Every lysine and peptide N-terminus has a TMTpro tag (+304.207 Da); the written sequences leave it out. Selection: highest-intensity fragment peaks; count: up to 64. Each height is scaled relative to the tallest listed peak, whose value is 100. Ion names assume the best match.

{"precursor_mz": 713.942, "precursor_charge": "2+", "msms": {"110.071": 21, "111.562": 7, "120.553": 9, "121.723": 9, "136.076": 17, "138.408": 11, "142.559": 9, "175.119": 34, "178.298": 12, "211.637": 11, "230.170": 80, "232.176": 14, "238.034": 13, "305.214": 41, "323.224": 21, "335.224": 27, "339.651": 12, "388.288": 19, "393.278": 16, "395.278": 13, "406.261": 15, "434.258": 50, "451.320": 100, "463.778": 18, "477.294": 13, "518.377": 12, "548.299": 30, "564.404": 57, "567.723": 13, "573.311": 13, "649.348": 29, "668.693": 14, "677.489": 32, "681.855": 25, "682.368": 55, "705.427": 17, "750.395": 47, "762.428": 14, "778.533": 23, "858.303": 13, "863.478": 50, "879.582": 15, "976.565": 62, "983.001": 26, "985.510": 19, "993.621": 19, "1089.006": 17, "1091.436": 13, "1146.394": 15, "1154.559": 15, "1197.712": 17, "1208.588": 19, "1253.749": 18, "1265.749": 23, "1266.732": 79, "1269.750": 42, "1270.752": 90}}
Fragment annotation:
305.214,tag ion
406.261,a1
434.258,b1
451.320,y1
548.299,b2
564.404,y2
649.348,b3
677.489,y3
705.427,prec-NH3++
750.395,b4
778.533,y4
863.478,b5
879.582,y5
976.565,b6
993.621,y6
Best match: ENTTLLK (high)
Modifications: only the fixed ones; Molecular formula: C51[13C]14H113N11[15N]4O19; Calculated monoisotopic mass: 1425.8688 Da; Explained intensity: 39%; Backbone bonds with an ion: 6 of 6; Source protein: Leiomodin-1 (Lmod1, Q8BVA4); Position in protein: 438-444; Protein's organism: Mus musculus; Precursor neutral mass: 1425.869 Da

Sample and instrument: Source organism: Mus musculus. Sample conditions: strain: C57BL/6J; genotype: wild type; mixed in run: ages 6, 15, 24 and 30 months. Peptides were generated by digestion with trypsin. The experiment used Orbitrap Fusion Lumos as its mass spectrometer.